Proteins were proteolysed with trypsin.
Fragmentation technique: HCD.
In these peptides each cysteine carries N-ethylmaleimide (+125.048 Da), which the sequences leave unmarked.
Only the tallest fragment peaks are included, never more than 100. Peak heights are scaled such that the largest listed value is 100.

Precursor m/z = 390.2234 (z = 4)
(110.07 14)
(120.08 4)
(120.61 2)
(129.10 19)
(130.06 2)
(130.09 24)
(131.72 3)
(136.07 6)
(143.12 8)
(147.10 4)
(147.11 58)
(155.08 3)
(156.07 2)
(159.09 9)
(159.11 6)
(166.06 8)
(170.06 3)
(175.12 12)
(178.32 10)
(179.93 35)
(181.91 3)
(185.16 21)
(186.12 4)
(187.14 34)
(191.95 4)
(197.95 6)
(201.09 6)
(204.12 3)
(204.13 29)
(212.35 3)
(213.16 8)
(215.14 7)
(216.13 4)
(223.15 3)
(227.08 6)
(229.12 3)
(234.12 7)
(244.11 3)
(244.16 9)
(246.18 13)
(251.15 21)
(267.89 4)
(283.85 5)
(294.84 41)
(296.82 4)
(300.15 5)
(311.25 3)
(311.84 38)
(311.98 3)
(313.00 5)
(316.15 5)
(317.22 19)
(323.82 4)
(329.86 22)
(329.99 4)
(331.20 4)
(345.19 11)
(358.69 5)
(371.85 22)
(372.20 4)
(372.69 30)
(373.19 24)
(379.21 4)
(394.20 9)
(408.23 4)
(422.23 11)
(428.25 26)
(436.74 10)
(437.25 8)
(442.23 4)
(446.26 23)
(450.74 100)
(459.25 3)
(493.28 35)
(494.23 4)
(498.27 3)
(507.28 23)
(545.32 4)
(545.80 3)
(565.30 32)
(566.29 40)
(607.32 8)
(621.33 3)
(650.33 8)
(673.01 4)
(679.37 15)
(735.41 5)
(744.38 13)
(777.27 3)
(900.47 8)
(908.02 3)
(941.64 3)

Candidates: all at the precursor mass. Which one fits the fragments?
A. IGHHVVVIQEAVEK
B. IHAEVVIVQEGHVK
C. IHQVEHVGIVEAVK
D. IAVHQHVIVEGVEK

IHQVEHVGIVEAVK, labeled C. b and y ions matched in the spectrum: 3 for A, 3 for B, 16 for C and 2 for D.

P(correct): 0.99
Peak assignments: 110.07 (imm(H)), 129.10 (y1-H2O), 130.09 (y1-NH3), 147.11 (y1), 159.11 (y3++), 223.15 (a2), 246.18 (y2), 251.15 (b2), 300.15 (internal VEA), 317.22 (y3), 372.69 (b6++), 379.21 (b3), 422.23 (b7++), 428.25 (y4-H2O), 442.23 (b8-NH3++), 446.26 (y4), 450.74 (b8++), 498.27 (b9-H2O++), 507.28 (b9++), 545.32 (y5), 607.32 (b5), 621.33 (b11++), 744.38 (b6), 900.47 (b8)